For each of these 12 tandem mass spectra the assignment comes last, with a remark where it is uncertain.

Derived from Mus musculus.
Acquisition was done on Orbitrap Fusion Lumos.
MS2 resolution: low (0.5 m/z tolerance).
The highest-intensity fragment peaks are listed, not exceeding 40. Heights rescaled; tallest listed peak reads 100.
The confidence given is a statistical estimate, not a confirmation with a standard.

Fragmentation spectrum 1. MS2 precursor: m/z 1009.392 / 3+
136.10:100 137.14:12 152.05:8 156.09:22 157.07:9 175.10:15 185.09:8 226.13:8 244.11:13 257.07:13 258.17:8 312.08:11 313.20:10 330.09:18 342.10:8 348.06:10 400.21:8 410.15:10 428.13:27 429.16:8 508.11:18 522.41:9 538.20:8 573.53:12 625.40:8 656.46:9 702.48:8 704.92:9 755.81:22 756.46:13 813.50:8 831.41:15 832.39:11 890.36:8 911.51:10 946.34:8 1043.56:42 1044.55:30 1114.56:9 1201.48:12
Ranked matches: no confident match

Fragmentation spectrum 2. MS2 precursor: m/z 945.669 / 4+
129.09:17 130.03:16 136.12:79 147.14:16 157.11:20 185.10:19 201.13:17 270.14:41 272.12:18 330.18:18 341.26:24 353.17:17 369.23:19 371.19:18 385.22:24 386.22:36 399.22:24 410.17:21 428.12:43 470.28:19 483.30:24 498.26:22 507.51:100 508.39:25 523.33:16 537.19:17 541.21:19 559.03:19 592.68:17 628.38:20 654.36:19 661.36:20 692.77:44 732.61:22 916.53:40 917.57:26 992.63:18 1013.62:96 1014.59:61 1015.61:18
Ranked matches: no reliable match

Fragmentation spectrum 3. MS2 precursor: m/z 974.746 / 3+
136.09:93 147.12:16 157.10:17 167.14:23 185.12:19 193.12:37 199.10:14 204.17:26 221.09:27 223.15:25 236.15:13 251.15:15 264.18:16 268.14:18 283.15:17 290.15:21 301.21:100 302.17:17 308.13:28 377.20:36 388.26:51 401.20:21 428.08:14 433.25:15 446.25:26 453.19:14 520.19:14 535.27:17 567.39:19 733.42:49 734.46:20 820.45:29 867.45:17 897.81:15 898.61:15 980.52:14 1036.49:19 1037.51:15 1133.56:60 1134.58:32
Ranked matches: {"GYSYFTGSS[Phospho]PPLS[Phospho]PSTPSESPTFSPGK": "less likely", "GYSYFTGSS[Phospho]PPLSPST[Phospho]PSESPTFSPGK": "less likely", "GYSYFTGS[Phospho]SPPLS[Phospho]PSTPSESPTFSPGK": "less likely", "GYSYFTGSS[Phospho]PPLSPS[Phospho]TPSESPTFSPGK": "less likely"}
Matched peaks (best match): 301.21: y3+ | 136.09: imm(Y) | 1133.56: y11+ | 388.26: y4+ | 733.42: y7+ | 193.12: a2+ | 1134.58: y11+ M+1 | 820.45: y8+ | 308.13: b3+ | 221.09: b2+ | 204.17: y2+ | 290.15: b3-H2O+ | 734.46: y7+ M+1 | 1036.49: y10+ | 567.39: y11++ | 268.14: y5++ | 283.15: y3-H2O+ | 535.27: y5+ | 147.12: y1+ | 898.61: y17++ | 1037.51: y10+ M+1 | 453.19: b4-H2O+ | 236.15: b4++

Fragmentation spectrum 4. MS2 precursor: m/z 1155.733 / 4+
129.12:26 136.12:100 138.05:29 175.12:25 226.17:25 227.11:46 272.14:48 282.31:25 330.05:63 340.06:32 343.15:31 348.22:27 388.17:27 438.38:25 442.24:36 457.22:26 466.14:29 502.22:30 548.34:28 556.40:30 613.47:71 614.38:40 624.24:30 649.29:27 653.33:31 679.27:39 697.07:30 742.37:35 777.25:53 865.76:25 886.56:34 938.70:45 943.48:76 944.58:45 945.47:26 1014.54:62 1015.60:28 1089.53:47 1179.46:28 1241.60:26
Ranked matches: no peptide assigned

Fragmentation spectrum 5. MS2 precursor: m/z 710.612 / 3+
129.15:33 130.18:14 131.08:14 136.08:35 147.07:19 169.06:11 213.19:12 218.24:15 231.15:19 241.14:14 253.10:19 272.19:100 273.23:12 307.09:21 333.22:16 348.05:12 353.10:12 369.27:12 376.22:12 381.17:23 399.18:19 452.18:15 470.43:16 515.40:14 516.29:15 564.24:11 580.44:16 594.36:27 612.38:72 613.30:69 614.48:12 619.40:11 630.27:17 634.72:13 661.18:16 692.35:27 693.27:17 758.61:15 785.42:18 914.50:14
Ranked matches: unidentified

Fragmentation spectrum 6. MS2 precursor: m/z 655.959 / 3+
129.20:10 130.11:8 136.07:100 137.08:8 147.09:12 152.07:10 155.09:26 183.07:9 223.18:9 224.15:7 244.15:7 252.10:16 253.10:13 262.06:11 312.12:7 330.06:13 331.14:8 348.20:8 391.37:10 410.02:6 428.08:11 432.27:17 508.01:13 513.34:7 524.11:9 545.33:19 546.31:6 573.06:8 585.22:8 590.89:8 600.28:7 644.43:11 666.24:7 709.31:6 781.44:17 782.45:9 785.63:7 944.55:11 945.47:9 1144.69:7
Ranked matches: {"S[Phospho]LS[Phospho]TSGESLYHVLGLDK": "about even", "S[Phospho]LST[Phospho]SGESLYHVLGLDK": "less likely", "S[Phospho]LSTS[Phospho]GESLYHVLGLDK": "less likely", "SLS[Phospho]T[Phospho]SGESLYHVLGLDK": "less likely"}
Matched peaks (best match): 136.07: imm(Y) | 545.33: y5+ | 781.44: y7+ | 432.27: y4+ | 147.09: y1+ | 644.43: y6+ | 262.06: y2+ | 944.55: y8+ | 391.37: y7++ | 129.20: y1-H2O+ | 782.45: y7+ M+1 | 183.07: b2-H3PO4+ | 573.06: y10++ | 244.15: y2-H2O+ | 600.28: y16+++ | 1144.69: y10+ | 546.31: y5+ M+1 | 709.31: y13++

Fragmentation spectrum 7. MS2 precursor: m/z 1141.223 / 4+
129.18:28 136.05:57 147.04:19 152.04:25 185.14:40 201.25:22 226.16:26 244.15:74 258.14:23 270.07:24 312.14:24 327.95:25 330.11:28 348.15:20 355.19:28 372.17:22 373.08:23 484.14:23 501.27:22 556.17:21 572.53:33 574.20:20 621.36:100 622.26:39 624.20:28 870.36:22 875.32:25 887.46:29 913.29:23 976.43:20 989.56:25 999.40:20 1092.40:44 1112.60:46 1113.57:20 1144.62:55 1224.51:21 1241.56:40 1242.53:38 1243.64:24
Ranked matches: no confident match

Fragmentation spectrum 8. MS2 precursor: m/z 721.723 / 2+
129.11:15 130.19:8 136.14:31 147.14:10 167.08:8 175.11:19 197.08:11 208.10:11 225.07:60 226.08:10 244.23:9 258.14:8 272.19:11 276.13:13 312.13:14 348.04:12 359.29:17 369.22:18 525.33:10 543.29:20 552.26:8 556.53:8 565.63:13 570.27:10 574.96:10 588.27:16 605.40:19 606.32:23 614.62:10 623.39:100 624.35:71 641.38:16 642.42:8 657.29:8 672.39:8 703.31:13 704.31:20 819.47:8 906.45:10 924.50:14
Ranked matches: {"SHSS[Phospho]S[Phospho]SS[Phospho]PSPSR": "less likely", "SHSS[Phospho]SS[Phospho]S[Phospho]PSPSR": "less likely", "SHSS[Phospho]SSS[Phospho]PS[Phospho]PSR": "less likely", "SHS[Phospho]SSSS[Phospho]PS[Phospho]PSR": "less likely"}
Matched peaks (best match): 225.07: b2+ | 543.29: y5+ | 175.11: y1+ | 359.29: y3+ | 312.13: b3+ | 197.08: a2+ | 525.33: y5-H2O+ | 244.23: y2-H2O+

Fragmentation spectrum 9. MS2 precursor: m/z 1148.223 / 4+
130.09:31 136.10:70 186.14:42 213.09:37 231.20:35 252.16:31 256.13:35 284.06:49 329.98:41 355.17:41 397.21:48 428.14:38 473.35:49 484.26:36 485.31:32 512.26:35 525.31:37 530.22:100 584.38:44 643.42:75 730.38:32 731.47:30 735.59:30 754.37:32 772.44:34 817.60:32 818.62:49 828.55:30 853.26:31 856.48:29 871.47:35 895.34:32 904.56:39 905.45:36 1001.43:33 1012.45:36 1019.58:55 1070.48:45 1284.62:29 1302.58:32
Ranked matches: no peptide assigned

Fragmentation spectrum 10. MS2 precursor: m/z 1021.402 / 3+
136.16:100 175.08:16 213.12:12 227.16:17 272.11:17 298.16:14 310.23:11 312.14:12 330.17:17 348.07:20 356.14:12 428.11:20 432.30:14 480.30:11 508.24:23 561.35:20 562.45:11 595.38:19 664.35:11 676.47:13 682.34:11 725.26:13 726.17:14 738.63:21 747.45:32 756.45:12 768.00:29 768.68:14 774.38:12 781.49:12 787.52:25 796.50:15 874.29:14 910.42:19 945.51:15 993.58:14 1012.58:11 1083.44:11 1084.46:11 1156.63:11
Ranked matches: {"SALVHSSVETYT[Phospho]PPDT[Phospho]SSAS[Phospho]EDEGSLR": "less likely", "SALVHSSVET[Phospho]YT[Phospho]PPDTSSAS[Phospho]EDEGSLR": "less likely", "SALVHSSVET[Phospho]YTPPDTS[Phospho]SAS[Phospho]EDEGSLR": "less likely", "SALVHSSVET[Phospho]YTPPDT[Phospho]SSAS[Phospho]EDEGSLR": "less likely"}
Matched peaks (best match): 136.16: imm(Y) | 508.24: b5+ | 561.35: y5+ | 595.38: b6+ | 910.42: b9+ | 272.11: b3+ | 175.08: y1+ | 298.16: b6++ | 993.58: b10-H2O+ | 874.29: y8-H3PO4+ or b16-H3PO4++ | 432.30: y4+ | 676.47: y6+ | 781.49: b8+ | 682.34: b7+ | 1156.63: b11-H2O+ | 664.35: b7-H2O+ | 480.30: a5+

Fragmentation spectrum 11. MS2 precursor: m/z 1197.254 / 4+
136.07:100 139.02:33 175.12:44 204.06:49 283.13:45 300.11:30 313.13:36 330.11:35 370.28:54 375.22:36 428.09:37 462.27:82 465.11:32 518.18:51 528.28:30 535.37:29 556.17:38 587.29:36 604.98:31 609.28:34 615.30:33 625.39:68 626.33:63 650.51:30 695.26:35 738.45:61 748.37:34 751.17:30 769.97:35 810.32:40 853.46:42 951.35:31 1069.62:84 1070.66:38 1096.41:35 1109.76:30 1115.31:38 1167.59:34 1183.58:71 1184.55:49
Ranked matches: no reliable match

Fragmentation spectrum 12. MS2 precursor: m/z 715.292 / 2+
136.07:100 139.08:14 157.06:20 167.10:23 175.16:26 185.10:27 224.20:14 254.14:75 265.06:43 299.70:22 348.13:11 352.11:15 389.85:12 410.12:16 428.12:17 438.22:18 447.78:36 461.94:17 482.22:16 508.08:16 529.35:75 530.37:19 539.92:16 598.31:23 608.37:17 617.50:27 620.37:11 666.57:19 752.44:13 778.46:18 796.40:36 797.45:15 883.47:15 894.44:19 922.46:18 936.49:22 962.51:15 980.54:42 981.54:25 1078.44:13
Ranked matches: {"S[Phospho]PSPSPTS[Phospho]PGSLR": "about even", "SPS[Phospho]PSPTS[Phospho]PGSLR": "less likely"}
Matched peaks (best match): 254.14: b3-H3PO4+ | 529.35: y5+ | 265.06: b2+ | 980.54: y10-H3PO4+ | 796.40: y8-H3PO4+ | 447.78: y8++ | 175.16: y1+ | 167.10: b2-H3PO4+ | 598.31: y6-H3PO4+ | 299.70: y6-H3PO4++ | 157.06: y1-H2O+ | 894.44: y8+ | 530.37: y5+ M+1 | 666.57: p-H3PO4++ | 438.22: b5-H3PO4+ | 539.92: y10++ | 352.11: b3+ | 883.47: y9-H3PO4+ | 1078.44: y10+